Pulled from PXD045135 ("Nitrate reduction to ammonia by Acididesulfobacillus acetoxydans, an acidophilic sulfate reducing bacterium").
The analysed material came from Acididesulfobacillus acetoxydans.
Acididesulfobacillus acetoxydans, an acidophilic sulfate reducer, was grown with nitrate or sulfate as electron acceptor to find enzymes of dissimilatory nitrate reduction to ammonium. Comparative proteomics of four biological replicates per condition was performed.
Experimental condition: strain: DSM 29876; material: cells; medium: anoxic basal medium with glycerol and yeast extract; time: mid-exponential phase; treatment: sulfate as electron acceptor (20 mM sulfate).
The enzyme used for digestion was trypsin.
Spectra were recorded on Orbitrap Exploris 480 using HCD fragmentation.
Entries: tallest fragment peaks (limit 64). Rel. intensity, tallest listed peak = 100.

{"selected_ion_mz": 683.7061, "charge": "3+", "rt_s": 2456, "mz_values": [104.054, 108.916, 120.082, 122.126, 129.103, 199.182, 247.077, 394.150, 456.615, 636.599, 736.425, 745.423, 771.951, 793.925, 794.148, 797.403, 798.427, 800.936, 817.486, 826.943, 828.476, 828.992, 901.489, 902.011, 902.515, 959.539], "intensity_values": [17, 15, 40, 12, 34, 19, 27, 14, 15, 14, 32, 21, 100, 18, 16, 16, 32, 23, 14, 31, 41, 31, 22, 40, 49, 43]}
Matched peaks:
736.425,y12 2+
771.951,y13 2+ +A
828.476,y14 2+ +L
902.011,y15 2+ +F
959.539,y16 2+ +D
247.077,b2 +MD
394.150,b3 +F
129.103,y1-H2O
104.054,immonium M
120.082,immonium F
902.515,y15 2+ 13C
Proposed peptides:
#1 MDFLAVNLEALERRFPK (confidence 0.90)
Elemental formula: C93H149N25O25S
Theoretical neutral mass: 2048.0877 Da
Bonds covered: 5 of 16
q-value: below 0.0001
Source protein: 6-hydroxymethylpterin diphosphokinase MptE-like (DEACI_2056, A0A8S0WI92)
Protein positions: 1-17
Taxon: Acididesulfobacillus acetoxydans
Neutral mass: 2048.096 Da
Order not fixed by the main ion series: V6-K17